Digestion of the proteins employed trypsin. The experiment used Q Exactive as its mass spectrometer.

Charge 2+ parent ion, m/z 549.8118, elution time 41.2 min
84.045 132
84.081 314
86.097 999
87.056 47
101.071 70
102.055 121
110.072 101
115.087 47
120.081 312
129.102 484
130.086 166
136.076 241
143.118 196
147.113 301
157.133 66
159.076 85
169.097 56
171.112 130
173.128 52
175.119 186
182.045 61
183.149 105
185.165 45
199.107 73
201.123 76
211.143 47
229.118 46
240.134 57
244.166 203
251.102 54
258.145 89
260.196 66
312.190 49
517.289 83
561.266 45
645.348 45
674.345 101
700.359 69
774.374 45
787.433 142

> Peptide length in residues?
9 residues.

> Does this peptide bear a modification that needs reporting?
Modifications to report: none.

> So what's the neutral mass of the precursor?
The value is 1097.609 Da, the product of (m/z − 1.00728) and 2.

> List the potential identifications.
TPILIEQER
Confidence: high, 99%

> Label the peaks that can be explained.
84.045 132 E-H2O immonium
84.081 314 unknown
86.097 999 L/I immonium
87.056 47 unknown
101.071 70 Q immonium
102.055 121 E immonium
110.072 101 unknown
115.087 47 unknown
120.081 312 unknown
129.102 484 unknown
130.086 166 unknown
136.076 241 unknown
143.118 196 unknown
147.113 301 unknown
157.133 66 unknown
159.076 85 unknown
169.097 56 unknown
171.112 130 a2
173.128 52 unknown
175.119 186 y1
182.045 61 unknown
183.149 105 unknown
185.165 45 unknown
199.107 73 b2
201.123 76 unknown
211.143 47 unknown
229.118 46 unknown
240.134 57 unknown
244.166 203 unknown
251.102 54 unknown
258.145 89 unknown
260.196 66 unknown
312.190 49 b3
517.289 83 unknown
561.266 45 y4
645.348 45 unknown
674.345 101 y5
700.359 69 unknown
774.374 45 unknown
787.433 142 y6

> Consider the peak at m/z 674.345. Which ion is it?
The identity of the m/z 674.345 peak is y5: the last 5 residues (IEQER), charge 1+.